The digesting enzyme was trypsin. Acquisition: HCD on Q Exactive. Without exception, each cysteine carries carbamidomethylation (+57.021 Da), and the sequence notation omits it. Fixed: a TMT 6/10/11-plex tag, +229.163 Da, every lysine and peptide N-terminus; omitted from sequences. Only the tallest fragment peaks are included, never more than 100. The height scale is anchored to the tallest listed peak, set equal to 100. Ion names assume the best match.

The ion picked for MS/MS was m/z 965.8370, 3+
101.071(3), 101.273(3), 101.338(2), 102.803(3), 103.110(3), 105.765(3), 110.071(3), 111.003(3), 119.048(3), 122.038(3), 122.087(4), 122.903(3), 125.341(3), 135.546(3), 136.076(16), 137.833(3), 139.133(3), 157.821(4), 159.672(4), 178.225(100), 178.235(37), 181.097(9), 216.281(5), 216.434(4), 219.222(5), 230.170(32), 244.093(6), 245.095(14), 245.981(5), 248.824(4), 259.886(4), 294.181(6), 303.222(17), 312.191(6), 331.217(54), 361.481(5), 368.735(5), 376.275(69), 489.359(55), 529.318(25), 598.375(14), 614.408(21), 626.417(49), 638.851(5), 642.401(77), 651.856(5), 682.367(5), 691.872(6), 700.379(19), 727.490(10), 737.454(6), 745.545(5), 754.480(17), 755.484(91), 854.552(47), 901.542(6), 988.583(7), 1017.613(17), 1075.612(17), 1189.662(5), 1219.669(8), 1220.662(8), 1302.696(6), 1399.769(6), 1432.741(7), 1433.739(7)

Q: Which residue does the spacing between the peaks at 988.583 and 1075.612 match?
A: For a gap of 87.029, the match is serine (S), with residue mass 87.032.

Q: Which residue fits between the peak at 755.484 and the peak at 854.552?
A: Observed difference: 99.068. Matching residue: valine (V). Residue mass: 99.068.

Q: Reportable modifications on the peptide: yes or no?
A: Yes, it has oxidation on M13.

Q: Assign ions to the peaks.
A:
376.28,y1
489.36,y2
626.42,y3
754.48,y4
901.54,y5
988.58,y6
1075.61,y7
1219.67,y9
331.22,b1
529.32,b3
642.40,b4
755.48,b5
854.55,b6
1017.61,b7
1189.66,b9
1432.74,b11
737.45,y4-NH3
1302.70,y10-CH4SO
303.22,a1
614.41,a4
727.49,a5
244.09,internal-DQ
245.10,internal-PM(ox)
294.18,internal-PTL-H2O
312.19,internal-PTL
101.07,imm(Q)
110.07,imm(H)
136.08,imm(Y)
230.17,tag ion
1220.66,y9 13C
1433.74,b11 13C

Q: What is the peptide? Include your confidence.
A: TPTLIVYGDQDPM(ox)GSSSFQHLK (99%)